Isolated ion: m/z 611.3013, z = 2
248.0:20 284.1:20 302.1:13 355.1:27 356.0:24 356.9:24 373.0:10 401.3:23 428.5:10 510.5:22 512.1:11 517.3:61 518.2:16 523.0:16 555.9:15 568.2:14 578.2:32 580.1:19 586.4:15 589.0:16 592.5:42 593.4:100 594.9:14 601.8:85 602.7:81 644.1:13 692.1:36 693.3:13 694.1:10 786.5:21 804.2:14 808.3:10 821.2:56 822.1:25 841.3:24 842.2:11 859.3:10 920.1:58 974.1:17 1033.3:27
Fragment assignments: {"248.0": "y2", "578.2": "y6", "692.1": "y7", "821.2": "y8", "920.1": "y9", "1033.3": "y10", "517.3": "y10²⁺", "302.1": "b3", "401.3": "b4", "644.1": "b6", "859.3": "b9", "974.1": "b10", "804.2": "y8-NH3", "284.1": "b3-H2O", "512.1": "b5-H2O", "841.3": "b9-H2O", "373.0": "a4", "601.8": "prec-H2O²⁺", "822.1": "y8+i", "842.2": "b9-H2O+i"}
Proposed sequence: STLVENSGADTK
Confidence: 0.99
Molecular formula: C49H84N14O22
Precursor error: -0.3 ppm
Bond coverage: 7 of 11
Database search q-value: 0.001
Cleavage: one end was not made by the enzyme
Residues whose order the peaks leave open: S1-T2, S7-A9, T11-K12

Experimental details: The sample comes from Ceratopteris richardii. Sample conditions: run type: fraction series; material: frond extract; extract: native extract, size exclusion chromatography. Proteolysis was carried out with trypsin. Analysis was carried out on Orbitrap Fusion. Fragment tolerance: 0.5 m/z.